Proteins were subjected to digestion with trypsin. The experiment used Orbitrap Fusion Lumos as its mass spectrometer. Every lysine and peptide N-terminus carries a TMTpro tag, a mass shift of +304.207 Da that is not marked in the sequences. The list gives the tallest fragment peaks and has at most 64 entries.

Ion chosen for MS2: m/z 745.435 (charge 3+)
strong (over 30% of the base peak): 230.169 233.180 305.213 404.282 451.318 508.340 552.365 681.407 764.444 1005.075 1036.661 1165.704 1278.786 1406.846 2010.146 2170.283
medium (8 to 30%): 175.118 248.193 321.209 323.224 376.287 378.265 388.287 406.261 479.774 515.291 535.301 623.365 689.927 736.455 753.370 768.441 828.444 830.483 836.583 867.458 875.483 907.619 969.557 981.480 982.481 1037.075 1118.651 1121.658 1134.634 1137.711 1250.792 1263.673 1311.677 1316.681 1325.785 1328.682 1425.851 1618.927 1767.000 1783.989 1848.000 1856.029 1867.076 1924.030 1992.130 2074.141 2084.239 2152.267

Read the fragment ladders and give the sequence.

The precursor at m/z 745.435, charge 3+, has a neutral mass of 2233.283 Da.

y ions: C-terminus first, starting mass water plus a proton (19.018):
y1 451.318: +432.300 = K(+304.21)
y2 552.365: +101.047 = T
y3 681.407: +129.042 = E
y4 828.444: +147.037 = M(+15.99)
Final y -> MH+: 1405.85 = a stretch of undetermined residues

Beginning at a proton (1.007), read the b ions from the N-terminus:
b1 404.282: +403.275 = V with the terminal +304.21
b2 836.583: +432.301 = K(+304.21)
b3 907.619: +71.036 = A
b4 1036.661: +129.042 = E
b5 1165.704: +129.043 = E
b6 1278.786: +113.082 = L/I
b7 1406.846: +128.060 = Q

So the match is VKAEELQM(+15.99)ETK, and its mass works out to 2233.281 Da. Caveat: nothing in these steps tells L from I.

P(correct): 99%
Assigned peaks:
  1165.704 b5
  451.318 y1
  1406.846 b7
  552.365 y2
  305.213 tag ion
  1278.786 b6
  681.407 y3
  764.444 y4-CH4SO
  1036.661 b4
  404.282 b1
  376.287 a1
  836.583 b2
  1250.792 a6
  768.441 b8-H2O++
  828.444 y4
  907.619 b3
  535.301 y6++
  1618.927 b9-CH4SO
  1767.000 y10-CH4SO
  1137.711 a5
  1134.634 y7-CH4SO
  1263.673 y8-CH4SO